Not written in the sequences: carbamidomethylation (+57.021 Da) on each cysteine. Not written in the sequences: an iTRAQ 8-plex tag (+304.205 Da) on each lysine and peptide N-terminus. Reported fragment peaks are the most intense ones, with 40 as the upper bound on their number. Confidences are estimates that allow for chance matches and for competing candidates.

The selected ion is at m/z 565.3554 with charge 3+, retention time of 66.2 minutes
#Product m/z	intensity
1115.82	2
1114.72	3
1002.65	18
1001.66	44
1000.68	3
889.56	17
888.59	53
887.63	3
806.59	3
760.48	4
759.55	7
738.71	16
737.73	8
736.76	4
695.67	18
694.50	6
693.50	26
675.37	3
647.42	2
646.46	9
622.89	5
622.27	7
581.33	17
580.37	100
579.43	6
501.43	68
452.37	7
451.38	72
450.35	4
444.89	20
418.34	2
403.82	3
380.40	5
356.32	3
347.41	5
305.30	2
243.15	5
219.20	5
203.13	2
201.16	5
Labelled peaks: 451.38: y1+ | 580.37: y2+ | 693.50: y3+ | 347.41: y3++ | 806.59: y4+ | 403.82: y4++ | 418.34: b1+ | 646.46: b3+ | 759.55: b4+ | 380.40: b4++ | 888.59: b5+ | 444.89: b5++ | 1001.66: b6+ | 501.43: b6++ | 1114.72: b7+ | 452.37: y1+ isotope | 647.42: b3+ isotope | 694.50: y3+ isotope | 760.48: b4+ isotope | 889.56: b5+ isotope | 1002.65: b6+ isotope | 1115.82: b7+ isotope
Leading candidate: LDILELLEK (almost certain)
Mods: only the fixed ones
Chemical formula: C64[13C]14H136N16[15N]2O22
Error: -2.6 ppm
Cleavages seen: 7 of 8
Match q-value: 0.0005
Source protein: Origin recognition complex subunit 4 (Orc4, Q6P9Z8)
Residues whose order the peaks leave open: D2-I3

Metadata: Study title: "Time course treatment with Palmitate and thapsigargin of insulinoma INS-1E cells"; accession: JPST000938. Taxon: Rattus rattus. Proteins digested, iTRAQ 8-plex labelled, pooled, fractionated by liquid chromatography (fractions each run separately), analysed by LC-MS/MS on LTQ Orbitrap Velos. The sample: material: INS-1E insulinoma cells; strain: INS-1E. The digesting enzyme was trypsin. Recorded with CID fragmentation (instrument: LTQ Orbitrap Velos). Low-resolution MS/MS; allow 0.5 m/z on fragment masses.